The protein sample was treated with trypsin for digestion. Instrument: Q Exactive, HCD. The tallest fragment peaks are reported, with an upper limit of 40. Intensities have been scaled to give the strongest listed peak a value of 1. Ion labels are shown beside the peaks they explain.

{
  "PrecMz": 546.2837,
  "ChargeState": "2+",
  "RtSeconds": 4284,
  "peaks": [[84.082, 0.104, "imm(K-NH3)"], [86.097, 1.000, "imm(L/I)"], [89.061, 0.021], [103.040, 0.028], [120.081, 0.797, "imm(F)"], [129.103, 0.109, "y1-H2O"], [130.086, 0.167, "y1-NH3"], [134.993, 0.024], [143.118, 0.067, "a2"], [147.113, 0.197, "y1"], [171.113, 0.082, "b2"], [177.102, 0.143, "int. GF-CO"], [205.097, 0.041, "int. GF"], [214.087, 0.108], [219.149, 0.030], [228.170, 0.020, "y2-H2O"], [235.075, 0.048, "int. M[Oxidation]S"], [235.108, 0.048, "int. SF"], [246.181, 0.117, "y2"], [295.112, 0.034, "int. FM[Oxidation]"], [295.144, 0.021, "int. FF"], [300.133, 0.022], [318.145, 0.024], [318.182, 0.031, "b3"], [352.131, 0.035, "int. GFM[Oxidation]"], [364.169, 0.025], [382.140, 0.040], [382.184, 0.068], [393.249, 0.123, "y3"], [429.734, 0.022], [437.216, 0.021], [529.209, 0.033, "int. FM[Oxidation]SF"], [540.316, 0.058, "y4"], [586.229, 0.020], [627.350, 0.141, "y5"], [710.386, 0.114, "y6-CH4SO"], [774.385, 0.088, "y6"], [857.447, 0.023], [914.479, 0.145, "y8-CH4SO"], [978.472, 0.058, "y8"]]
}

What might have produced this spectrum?
- LGFM[Oxidation]SFFVK, probability 0.99

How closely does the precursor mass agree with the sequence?
Expected m/z 546.2833; deviation +0.6 ppm.

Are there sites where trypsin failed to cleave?
None present.

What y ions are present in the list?
y1, y2, y3, y4, y5, y6 and y8.

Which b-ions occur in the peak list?
b2 and b3.